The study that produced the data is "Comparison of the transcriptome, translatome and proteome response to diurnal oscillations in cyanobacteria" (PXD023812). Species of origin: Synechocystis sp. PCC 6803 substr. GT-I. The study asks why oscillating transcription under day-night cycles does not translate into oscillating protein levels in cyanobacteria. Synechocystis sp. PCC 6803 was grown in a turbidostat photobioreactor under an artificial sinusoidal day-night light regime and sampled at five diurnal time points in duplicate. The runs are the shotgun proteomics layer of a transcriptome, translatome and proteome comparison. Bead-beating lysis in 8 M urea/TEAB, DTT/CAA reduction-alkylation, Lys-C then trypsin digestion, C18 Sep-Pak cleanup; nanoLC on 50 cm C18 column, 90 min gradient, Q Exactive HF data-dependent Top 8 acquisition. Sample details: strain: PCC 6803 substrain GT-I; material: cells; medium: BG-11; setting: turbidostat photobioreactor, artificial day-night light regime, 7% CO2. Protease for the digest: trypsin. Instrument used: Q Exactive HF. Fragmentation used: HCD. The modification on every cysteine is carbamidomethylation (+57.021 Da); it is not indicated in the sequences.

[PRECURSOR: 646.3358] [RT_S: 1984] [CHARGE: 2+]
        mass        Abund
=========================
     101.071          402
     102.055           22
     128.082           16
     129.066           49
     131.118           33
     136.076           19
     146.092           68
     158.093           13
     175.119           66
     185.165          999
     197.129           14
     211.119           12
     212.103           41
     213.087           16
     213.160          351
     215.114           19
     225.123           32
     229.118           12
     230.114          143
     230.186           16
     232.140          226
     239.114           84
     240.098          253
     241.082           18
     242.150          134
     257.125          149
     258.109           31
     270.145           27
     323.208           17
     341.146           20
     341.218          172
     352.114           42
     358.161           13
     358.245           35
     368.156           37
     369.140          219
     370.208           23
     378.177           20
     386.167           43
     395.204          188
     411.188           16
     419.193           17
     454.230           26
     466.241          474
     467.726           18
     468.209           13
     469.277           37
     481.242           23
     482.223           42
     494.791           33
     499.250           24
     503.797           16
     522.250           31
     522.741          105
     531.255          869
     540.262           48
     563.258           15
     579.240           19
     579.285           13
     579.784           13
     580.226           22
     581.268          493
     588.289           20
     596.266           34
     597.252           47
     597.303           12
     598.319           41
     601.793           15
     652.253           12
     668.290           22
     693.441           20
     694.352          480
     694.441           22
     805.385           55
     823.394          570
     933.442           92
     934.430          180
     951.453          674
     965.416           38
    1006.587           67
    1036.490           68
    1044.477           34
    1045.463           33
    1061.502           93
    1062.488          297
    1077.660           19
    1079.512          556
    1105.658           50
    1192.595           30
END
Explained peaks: y1+ = 175.119; y2+ = 232.140; y3+ = 395.204; y4+ = 466.241; y5+ = 581.268; y6+ = 694.352; y7+ = 823.394; y8+ = 951.453; y9+ = 1079.512; y9++ = 540.262; y10+ = 1192.595; b2+ = 213.160; b3+ = 341.218; b4+ = 469.277; b5+ = 598.319; y1-NH3+ = 158.093; y2-NH3+ = 215.114; y3-NH3+ = 378.177; y5-H2O+ = 563.258; y7-H2O+ = 805.385; y8-H2O+ = 933.442; y8-NH3+ = 934.430; y9-H2O+ = 1061.502; y9-NH3+ = 1062.488; y9-H2O++ = 531.255; y10-NH3++ = 588.289; b3-H2O+ = 323.208; a2+ = 185.165; LD internal = 229.118; QE-CO internal = 230.114; QE-H2O internal = 240.098; IQ internal = 242.150; QQ internal = 257.125; QE internal = 258.109; ELD internal = 358.161; QQE-H2O internal = 368.156; IQQ internal = 370.208; QQE internal = 386.167; IQQE internal = 499.250; immonium Q = 101.071; immonium E = 102.055; immonium Y = 136.076
Ranking:
- VIQQELDAYGR, probability 99%
Chemical formula: C56H90N16O19; Precursor error: +0.2 ppm; Cleavages seen: 10 of 10; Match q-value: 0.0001; Protein match: GTPase Obg (obg, P72931); Position in protein: 258-268; Order taken from the database: none